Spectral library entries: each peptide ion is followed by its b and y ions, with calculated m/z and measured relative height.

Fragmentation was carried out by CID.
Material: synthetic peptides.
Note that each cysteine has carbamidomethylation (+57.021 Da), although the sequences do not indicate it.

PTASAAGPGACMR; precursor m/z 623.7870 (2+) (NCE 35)
175.12	1	y1
199.11	4	b2
270.14	3	b3
306.16	2	y2
346.15	1	y6^2+
357.18	5	b4
410.18	11	y8^2+
428.21	12	b5
445.70	2	y9^2+
466.19	11	y3
489.22	2	y10^2+
499.25	29	b6
537.23	4	y4
556.27	13	b7
575.26	7	y12^2+
594.25	3	y5
653.33	1	b8
691.30	58	y6
710.35	1	b9
748.32	100	y7
781.38	4	b10
819.36	70	y8
890.40	18	y9
941.41	2	b11
977.43	18	y10
1048.47	23	y11
1072.46	4	b12
1149.51	2	y12

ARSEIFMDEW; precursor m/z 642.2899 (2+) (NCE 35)
205.10	30	y1
228.15	2	b2
279.16	1	b5^2+
315.18	1	b3
334.14	8	y2
352.69	1	b6^2+
418.21	1	b7^2+
444.22	10	b4
449.17	21	y3
475.72	4	b8^2+
540.24	19	b9^2+
557.30	74	b5
580.21	31	y4
606.77	1	y9^2+
704.37	52	b6
727.28	48	y5
835.41	66	b7
840.36	8	y6
950.44	36	b8
969.40	1	y7
1056.43	4	y8
1079.48	100	b9

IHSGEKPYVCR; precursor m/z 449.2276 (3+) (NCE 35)
168.08	1	y2^2+
169.59	1	b3^2+
175.12	1	y1
198.11	1	b4^2+
217.61	1	y3^2+
251.15	51	b2
262.63	1	b5^2+
326.67	1	b6^2+
335.15	3	y2
338.18	5	b3
347.67	45	y5^2+
375.20	2	b7^2+
395.20	1	b4
411.72	100	y6^2+
434.22	11	y3
456.73	1	b8^2+
476.24	1	y7^2+
506.27	5	b9^2+
524.25	4	b5
586.28	1	b10^2+
597.28	8	y4
616.80	7	y10^2+
652.34	6	b6
694.33	26	y5
749.39	1	b7
822.43	1	y6
912.46	1	b8
951.47	1	y7
1008.49	1	y8
1011.53	1	b9

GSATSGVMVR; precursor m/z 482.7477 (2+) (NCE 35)
145.06	1	b2
175.12	19	y1
216.10	5	b3
274.19	17	y2
281.16	4	y5^2+
317.15	37	b4
375.20	16	y7^2+
404.18	31	b5
405.23	59	y3
410.72	25	y8^2+
454.24	52	y9^2+
461.20	17	b6
504.30	21	y4
560.27	32	b7
561.32	90	y5
648.35	100	y6
691.31	11	b8
749.40	74	y7
790.38	25	b9
820.43	14	y8
907.47	1	y9

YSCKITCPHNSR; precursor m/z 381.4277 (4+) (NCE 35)
131.58	1	y2^2+
175.12	1	y1
188.60	1	y3^2+
204.11	1	y5^3+
251.10	3	b2
257.13	1	y4^2+
257.45	1	y6^3+
262.15	3	y2
270.12	1	b4^2+
291.13	1	y7^3+
305.66	3	y5^2+
328.83	3	y8^3+
371.53	2	y9^3+
376.19	2	y3
377.18	1	b6^2+
385.67	1	y6^2+
411.13	1	b3
421.19	1	b10^3+
424.87	34	y10^3+
436.20	13	y7^2+
450.20	1	b11^3+
453.88	100	y11^3+
457.20	4	b7^2+
492.74	5	y8^2+
505.73	1	b8^2+
513.25	1	y4
539.23	1	b4
556.79	3	y9^2+
574.25	1	b9^2+
610.31	3	y5
631.28	1	b10^2+
652.31	1	b5
680.32	1	y11^2+
753.36	1	b6
770.34	1	y6
871.38	1	y7
913.39	1	b7
984.47	1	y8

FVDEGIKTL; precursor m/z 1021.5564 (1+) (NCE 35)
361.24	15	y3
362.17	8	b3
474.33	2	y4
491.21	3	b4
531.35	12	y5
548.24	10	b5
660.39	19	y6
661.32	50	b6
775.42	17	y7
789.41	19	b7
874.49	2	y8
890.46	100	b8

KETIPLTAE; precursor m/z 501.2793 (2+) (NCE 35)
148.06	4	y1
219.10	9	y2
236.64	1	b4^2+
258.14	5	b2
285.17	1	b5^2+
320.15	6	y3
341.71	1	b6^2+
359.19	1	b3
392.23	1	b7^2+
427.75	6	b8^2+
433.23	1	y4
472.28	89	b4
530.28	100	y5
569.33	1	b5
643.37	1	y6
682.41	12	b6
744.41	1	y7
783.46	20	b7
854.50	21	b8
873.46	3	y8